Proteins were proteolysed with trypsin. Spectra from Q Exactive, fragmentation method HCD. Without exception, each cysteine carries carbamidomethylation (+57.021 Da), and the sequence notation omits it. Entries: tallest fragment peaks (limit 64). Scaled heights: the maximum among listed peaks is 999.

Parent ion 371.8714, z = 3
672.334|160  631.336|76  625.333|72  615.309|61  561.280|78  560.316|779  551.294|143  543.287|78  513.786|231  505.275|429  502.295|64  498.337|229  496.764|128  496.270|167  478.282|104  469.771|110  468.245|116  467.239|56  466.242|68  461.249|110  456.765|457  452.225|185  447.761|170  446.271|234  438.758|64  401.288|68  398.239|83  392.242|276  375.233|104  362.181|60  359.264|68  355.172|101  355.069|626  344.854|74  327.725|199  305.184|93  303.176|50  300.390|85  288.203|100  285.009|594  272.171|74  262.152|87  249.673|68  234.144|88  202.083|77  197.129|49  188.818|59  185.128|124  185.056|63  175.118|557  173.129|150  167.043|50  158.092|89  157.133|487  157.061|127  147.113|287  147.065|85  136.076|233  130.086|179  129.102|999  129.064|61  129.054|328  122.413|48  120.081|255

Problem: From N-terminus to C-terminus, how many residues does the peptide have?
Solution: The peptide is 9 residues long.

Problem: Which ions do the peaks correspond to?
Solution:
158.092	y1-NH3
175.118	y1
185.056	b2-NH3
202.083	b2
249.673	y4^2+
288.203	y2
327.725	y5^2+
392.242	y6^2+
401.288	y3
447.761	y7-H2O^2+
456.765	y7^2+
461.249	b8-H2O^2+
498.337	y4
505.275	y8-NH3^2+
513.786	y8^2+

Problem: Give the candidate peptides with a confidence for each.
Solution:
  SNEERPILR [confident, 99%]

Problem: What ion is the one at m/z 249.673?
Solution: The peak at m/z 249.673 is assigned to y4^2+, which represents the last 4 residues (PILR), charge 2+.

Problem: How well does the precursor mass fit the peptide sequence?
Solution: Error in ppm: -1.3 (calculated m/z 371.8719).

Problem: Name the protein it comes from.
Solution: DNA-directed RNA polymerase subunit beta (At4g30845, A8MR80), residues 39 to 47.